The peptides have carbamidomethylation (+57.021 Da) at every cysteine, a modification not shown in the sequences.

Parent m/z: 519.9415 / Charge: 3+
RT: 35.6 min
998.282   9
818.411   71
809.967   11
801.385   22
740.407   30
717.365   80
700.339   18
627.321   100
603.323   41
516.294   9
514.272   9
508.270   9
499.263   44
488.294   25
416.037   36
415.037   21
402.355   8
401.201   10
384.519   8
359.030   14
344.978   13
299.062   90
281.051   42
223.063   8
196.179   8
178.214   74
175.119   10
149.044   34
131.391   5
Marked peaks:
* 627.321 = b5
* 717.365 = y5
* 818.411 = y6
* 499.263 = b4
* 603.323 = y4
* 740.407 = b6
* 488.294 = y3
* 801.385 = y6-NH3
* 700.339 = y5-NH3
* 175.119 = y1
* 401.201 = y6-NH3²⁺
Sequence: RQVDQLTNDK[+114.0429]AR
Probability correct: 0.99
Modified residues: a diglycine remnant of ubiquitin on K10
Observed mass: 1556.803 Da
Residues the ladder does not order: R1-D4, K10-A11

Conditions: Organism of origin: Homo sapiens. The sample was digested using trypsin. Instrument = Orbitrap Fusion Lumos; fragmentation = HCD.